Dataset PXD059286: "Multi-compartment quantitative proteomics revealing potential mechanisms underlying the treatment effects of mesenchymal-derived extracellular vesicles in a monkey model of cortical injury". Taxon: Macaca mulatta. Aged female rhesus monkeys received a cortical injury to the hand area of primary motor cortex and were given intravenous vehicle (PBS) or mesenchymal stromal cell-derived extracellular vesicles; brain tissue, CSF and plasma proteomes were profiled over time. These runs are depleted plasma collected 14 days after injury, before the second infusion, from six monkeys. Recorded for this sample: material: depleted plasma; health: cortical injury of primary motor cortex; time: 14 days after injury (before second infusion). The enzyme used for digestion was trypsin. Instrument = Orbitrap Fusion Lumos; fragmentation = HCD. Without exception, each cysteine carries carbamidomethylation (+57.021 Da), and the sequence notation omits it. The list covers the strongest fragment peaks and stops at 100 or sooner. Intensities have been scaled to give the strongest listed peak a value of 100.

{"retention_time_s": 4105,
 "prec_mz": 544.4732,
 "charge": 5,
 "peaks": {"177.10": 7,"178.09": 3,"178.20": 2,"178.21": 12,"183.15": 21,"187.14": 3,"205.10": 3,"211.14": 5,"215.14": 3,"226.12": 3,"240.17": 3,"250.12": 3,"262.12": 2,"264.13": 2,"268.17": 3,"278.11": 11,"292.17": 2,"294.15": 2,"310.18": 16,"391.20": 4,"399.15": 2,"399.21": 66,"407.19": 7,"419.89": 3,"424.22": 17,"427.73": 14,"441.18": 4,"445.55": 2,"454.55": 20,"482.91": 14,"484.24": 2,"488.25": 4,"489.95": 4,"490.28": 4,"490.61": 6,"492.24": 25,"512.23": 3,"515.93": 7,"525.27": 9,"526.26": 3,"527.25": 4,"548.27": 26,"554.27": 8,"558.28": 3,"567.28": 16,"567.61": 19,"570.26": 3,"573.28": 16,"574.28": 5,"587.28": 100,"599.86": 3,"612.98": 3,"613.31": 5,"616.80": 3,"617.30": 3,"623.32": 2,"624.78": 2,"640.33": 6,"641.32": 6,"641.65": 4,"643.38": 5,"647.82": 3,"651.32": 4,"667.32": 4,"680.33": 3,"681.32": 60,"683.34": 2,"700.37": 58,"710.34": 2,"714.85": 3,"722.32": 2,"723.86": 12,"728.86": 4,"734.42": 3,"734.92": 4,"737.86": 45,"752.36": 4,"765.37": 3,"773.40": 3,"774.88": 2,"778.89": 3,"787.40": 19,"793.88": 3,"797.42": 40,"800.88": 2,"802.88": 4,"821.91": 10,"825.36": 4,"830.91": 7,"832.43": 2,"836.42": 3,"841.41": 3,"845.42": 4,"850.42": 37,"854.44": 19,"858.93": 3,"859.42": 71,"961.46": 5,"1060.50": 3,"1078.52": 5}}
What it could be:
* ITCHKPDVSHGEIVSGFGPIYNYK - 0.99
Modifications: only the fixed ones
Precursor error: +0.9 ppm
Share of listed intensity explained: 75%
Backbone bonds with an ion: 15 of 23
Measured neutral mass: 2717.330 Da
Annotated peaks: 587.28 [y4+] | 859.42 [b16++] | 399.21 [y6++] | 681.32 [b12++] | 700.37 [y5+] | 737.86 [b13++] | 797.42 [y6+] | 850.42 [b16-H2O++] | 492.24 [b13+++] | 183.15 [internal PI-CO] | 454.55 [b12+++] | 787.40 [b14++] | 854.44 [y7+] | 424.22 [y3+] | 310.18 [y2+] | 573.28 [y10++] | 427.73 [y7++] | 278.11 [internal YN] | 821.91 [b15-H2O++] | 525.27 [b14+++] | 554.27 [b15+++] | 407.19 [y3-NH3+] | 177.10 [internal GF-CO] | 830.91 [b15++] | 640.33 [b5+] | 961.46 [b18++] | 211.14 [internal PI] | 728.86 [b13-H2O++] | 488.25 [internal PIYN] | 391.20 [internal IYN] | 651.32 [internal PIYNY] | 441.18 [internal YNY] | 617.30 [b11++ isotope] | 512.23 [b4+] | 187.14 [a2+] | 616.80 [b11++] | 215.14 [b2+] | 205.10 [internal GF] | 570.26 [y4-NH3+] | 268.17 [internal GPI] | 250.12 [internal YN-CO] | 683.34 [y5-NH3+] | 294.15 [y4++] | 292.17 [y2-H2O+] | 484.24 [a4+] | 262.12 [internal GFG]